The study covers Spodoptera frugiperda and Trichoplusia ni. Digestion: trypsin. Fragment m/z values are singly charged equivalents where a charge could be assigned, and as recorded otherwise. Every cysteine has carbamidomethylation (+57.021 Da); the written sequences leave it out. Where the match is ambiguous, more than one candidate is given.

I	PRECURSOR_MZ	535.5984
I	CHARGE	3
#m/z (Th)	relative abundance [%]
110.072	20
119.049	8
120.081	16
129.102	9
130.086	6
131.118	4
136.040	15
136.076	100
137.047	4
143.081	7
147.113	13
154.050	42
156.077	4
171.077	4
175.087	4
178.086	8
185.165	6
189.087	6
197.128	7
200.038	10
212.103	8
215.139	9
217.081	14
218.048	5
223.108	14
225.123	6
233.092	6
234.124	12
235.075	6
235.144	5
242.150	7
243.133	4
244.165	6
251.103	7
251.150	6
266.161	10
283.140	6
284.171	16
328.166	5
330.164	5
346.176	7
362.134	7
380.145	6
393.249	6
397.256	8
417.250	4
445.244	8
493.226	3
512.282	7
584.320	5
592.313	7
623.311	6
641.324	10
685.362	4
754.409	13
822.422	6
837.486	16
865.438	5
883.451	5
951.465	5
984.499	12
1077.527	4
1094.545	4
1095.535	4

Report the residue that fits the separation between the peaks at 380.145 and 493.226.
The gap comes to 113.081. The residue that fits is leucine or isoleucine (L/I), residue mass 113.084.

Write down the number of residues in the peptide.
13 residues long.

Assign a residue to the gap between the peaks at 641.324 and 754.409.
They sit 113.085 apart, and that matches leucine or isoleucine (L/I) (residue mass 113.084).

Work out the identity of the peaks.
147.113 is y1+ +K, 284.171 is y2+ +H, 397.256 is y3+ +L, 512.282 is y4+ +D, 641.324 is y5+ +E, 754.409 is y6+ +L, 883.451 is y7+ +E, 984.499 is y8+ +T, 251.103 is b2+ +YS, 380.145 is b3+ +E, 493.226 is b4+ +L, 129.102 is y1-H2O+, 130.086 is y1-NH3+, 266.161 is y2-H2O+, 623.311 is y5-H2O+, 865.438 is y7-H2O+, 1094.545 is y9-H2O+, 1095.535 is y9-NH3+, 233.092 is b2-H2O+, 362.134 is b3-H2O+, 223.108 is a2+, 189.087 is SE-CO internal, 215.139 is EL-CO internal, 217.081 is SE internal, 225.123 is EL-H2O internal, 242.150 is LQ internal, 243.133 is EL internal, 251.150 is LH internal, 330.164 is SEL internal, 110.072 is imm(H), 136.076 is imm(Y)

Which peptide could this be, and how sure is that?
YSELQTELEDLHK (confident)

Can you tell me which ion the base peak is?
The identity of the m/z 136.076 peak is imm(Y): the immonium ion of tyrosine.

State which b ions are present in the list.
b2, b3 and b4.

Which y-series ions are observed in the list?
y1, y2, y3, y4, y5, y6, y7 and y8.

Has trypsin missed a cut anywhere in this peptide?
No missed sites.